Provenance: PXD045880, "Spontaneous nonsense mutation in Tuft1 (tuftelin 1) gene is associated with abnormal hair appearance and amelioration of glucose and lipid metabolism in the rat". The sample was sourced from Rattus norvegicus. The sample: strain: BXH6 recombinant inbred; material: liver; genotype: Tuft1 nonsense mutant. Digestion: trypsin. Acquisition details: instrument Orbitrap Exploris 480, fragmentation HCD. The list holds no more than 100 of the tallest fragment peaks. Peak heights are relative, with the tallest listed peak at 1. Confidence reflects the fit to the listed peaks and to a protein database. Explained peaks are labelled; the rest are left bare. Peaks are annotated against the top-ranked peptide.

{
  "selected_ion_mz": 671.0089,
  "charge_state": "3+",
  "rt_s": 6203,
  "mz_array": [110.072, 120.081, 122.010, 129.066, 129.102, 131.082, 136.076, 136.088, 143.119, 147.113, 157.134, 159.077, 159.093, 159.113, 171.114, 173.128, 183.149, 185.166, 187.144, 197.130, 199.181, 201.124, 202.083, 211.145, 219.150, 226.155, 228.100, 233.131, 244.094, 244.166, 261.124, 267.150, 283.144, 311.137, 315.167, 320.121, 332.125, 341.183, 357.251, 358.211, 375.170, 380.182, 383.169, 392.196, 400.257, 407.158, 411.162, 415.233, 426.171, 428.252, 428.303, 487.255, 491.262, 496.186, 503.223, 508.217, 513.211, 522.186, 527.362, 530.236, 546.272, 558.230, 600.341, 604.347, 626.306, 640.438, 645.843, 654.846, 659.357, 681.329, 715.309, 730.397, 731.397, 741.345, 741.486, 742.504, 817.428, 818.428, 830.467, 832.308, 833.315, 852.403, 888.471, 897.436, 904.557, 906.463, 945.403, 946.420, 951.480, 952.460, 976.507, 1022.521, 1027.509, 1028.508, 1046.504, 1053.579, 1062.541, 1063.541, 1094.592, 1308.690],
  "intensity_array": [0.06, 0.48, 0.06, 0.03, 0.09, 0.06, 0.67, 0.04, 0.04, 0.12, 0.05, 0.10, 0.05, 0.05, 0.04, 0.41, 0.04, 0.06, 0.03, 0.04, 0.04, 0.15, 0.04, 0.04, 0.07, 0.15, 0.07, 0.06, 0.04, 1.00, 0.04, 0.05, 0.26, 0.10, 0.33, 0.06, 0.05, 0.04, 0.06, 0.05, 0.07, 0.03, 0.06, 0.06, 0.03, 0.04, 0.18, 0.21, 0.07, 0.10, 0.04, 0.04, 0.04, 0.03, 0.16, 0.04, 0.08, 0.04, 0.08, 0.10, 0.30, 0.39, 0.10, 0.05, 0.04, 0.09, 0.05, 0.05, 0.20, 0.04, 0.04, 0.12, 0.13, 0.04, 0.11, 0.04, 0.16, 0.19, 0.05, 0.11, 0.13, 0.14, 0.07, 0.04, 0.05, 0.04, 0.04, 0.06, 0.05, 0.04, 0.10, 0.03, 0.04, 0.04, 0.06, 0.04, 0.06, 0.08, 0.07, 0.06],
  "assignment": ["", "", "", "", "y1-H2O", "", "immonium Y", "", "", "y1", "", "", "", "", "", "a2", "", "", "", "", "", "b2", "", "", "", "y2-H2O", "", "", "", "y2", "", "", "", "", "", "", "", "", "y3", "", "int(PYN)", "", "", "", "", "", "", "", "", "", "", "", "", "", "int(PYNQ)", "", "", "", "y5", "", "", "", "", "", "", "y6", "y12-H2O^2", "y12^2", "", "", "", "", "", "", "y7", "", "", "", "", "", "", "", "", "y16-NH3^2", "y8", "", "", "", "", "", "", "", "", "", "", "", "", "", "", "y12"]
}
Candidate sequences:
#1 SLPYNQPGTC[Methylthio]YTLVALPK, 99%
Mods: methylthio (MMTS) blocking on C10
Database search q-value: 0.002
Protein's organism: Rattus norvegicus
Neutral mass: 2010.005 Da
Residues whose order the peaks leave open: S1-L2, P3-Q6, P7-C10, V14-A15